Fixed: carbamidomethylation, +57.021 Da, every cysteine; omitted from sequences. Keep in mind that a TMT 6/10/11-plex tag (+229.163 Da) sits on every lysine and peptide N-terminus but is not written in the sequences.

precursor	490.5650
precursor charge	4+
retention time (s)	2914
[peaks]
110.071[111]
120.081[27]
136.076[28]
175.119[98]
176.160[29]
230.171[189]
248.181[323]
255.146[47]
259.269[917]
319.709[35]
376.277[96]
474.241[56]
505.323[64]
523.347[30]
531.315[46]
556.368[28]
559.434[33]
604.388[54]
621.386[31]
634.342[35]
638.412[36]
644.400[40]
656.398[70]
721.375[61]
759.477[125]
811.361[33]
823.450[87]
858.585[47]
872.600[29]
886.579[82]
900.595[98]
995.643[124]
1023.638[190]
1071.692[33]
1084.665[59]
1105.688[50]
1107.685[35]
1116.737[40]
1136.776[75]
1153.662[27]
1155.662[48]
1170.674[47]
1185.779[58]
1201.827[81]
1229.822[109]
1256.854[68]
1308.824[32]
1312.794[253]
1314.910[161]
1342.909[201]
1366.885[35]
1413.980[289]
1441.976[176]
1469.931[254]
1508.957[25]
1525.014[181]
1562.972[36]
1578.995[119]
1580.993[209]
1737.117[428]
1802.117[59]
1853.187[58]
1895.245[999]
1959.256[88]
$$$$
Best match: KGDKLIVM[Oxidation]VPR
Certainty: fairly high
Other candidates: -
Chemical formula: C80[13C]12H162N19[15N]3O21S
Calculated monoisotopic mass: 1958.2319 Da
Error: -0.5 ppm
Share of listed intensity explained: 25%
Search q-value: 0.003
Source protein: Uncharacterized acyl--CoA ligase YtcI (ytcI, C0SPB0)
Protein positions: 66-76
Organism: Bacillus subtilis
Order not fixed by the main ion series: K1-D3, M8-P10
Peak identities:
1413.980: a7
1342.909: b6
230.171: tag ion
1525.014: b8-CH4SO
1441.976: b7
1314.910: a6
759.477: b3
1229.822: b5
175.119: y1
1959.256: precursor
1201.827: a5
1136.776: y8-CH4SO
255.146: y2-NH3
1116.737: b4
559.434: a1
1308.824: y10-CH4SO

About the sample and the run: Taxonomy: Bacillus subtilis PY79. Sample details: strain: PY79; material: mature spores; extract: high pH reversed-phase peptide fraction; fraction: 8. The digest was prepared with trypsin. Mass spectrometer: Orbitrap Fusion.